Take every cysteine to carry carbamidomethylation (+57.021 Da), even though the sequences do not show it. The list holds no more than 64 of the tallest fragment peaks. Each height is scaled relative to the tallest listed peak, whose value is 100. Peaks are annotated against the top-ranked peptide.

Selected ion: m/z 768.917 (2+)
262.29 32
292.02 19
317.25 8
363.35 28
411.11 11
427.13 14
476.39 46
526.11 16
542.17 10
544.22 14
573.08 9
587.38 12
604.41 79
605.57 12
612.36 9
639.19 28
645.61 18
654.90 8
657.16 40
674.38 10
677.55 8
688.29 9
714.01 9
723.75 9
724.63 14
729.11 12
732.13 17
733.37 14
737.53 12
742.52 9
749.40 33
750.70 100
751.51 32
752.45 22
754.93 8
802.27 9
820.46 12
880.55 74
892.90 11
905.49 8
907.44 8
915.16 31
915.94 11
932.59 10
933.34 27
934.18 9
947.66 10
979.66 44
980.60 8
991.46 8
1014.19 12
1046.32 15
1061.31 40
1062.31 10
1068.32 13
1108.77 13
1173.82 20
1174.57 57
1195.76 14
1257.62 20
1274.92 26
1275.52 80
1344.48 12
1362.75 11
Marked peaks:
y(2)	262.29
y(3)	363.35
y(4)	476.39
y(5)	604.41
y(7)	880.55
y(8)	979.66
y(9)	1108.77
y(10)	1195.76
y(11)++	654.90
b(6)	657.16
b(10)	1174.57
b(11)	1275.52
b(12)	1362.75
y(5)-NH3	587.38
b(11)-H2O	1257.62
y(5) 13C	605.57
y(8) 13C	980.60
Rank 1: LDLSEVLYQITSR
P(correct): 0.99
Next best: none in contention
PTMs: none; Share of listed intensity explained: 43%; Observed mass: 1535.819 Da

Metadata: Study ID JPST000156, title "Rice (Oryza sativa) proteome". The sample material stems from Oryza sativa. Recorded for this sample: material: undifferentiated cultured cells; extract: tryptic digest. The proteins were cleaved with trypsin. The data come from LTQ Orbitrap. Low-resolution MS/MS; allow 0.5 m/z on fragment masses.